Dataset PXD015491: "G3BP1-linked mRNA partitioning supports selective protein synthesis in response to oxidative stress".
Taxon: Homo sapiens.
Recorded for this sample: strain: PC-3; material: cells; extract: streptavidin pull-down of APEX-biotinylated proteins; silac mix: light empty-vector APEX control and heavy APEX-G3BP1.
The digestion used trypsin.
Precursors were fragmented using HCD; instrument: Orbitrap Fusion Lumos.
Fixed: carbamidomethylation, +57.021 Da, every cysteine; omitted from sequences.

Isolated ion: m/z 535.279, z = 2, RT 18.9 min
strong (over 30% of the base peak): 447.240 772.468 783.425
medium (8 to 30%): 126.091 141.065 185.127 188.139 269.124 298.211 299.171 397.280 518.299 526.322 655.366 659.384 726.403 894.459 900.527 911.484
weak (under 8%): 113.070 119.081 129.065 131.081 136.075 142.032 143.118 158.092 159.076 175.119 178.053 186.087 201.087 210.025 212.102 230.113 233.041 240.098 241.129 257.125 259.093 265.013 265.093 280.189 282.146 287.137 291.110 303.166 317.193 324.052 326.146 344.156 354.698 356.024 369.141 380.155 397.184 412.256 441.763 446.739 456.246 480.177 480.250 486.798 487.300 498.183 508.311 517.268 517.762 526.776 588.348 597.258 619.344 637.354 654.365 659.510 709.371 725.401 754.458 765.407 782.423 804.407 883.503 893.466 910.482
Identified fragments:
* 185.127 = y1 +R[+10.0083]
* 298.211 = y2 +L
* 397.280 = y3 +V
* 526.322 = y4 +E
* 655.366 = y5 +E
* 726.403 = y6 +A
* 783.425 = y7 +G
* 911.484 = y8 +Q
* 456.246 = y8²⁺
* 159.076 = b2 +GT
* 287.137 = b3 +Q
* 344.156 = b4 +G
* 508.311 = y4-H2O
* 637.354 = y5-H2O
* 709.371 = y6-NH3
* 354.698 = y6-H2O²⁺
* 765.407 = y7-H2O
* 893.466 = y8-H2O
* 894.459 = y8-NH3
* 447.240 = y8-H2O²⁺
* 141.065 = b2-H2O
* 269.124 = b3-H2O
* 326.146 = b4-H2O
* 397.184 = b5-H2O
* 131.081 = a2
* 129.065 = GA internal
* 158.092 = QG-CO internal
* 186.087 = QG internal
* 201.087 = AE internal
* 212.102 = TQ-H2O internal
* 230.113 = TQ internal
* 257.125 = QGA internal
* 259.093 = EE internal
Hits:
- GTQGAEEVLR[+10.0083]: 99%
PTMs: a heavy SILAC label on R10
Share of listed intensity explained: 63%
Bond coverage: 8 of 9
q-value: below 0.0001
Protein: Plectin (PLEC, Q15149)
Location: 1234-1243
Protein's organism: Homo sapiens
Neutral mass: 1068.543 Da
Order not shown by the fragments: G1-T2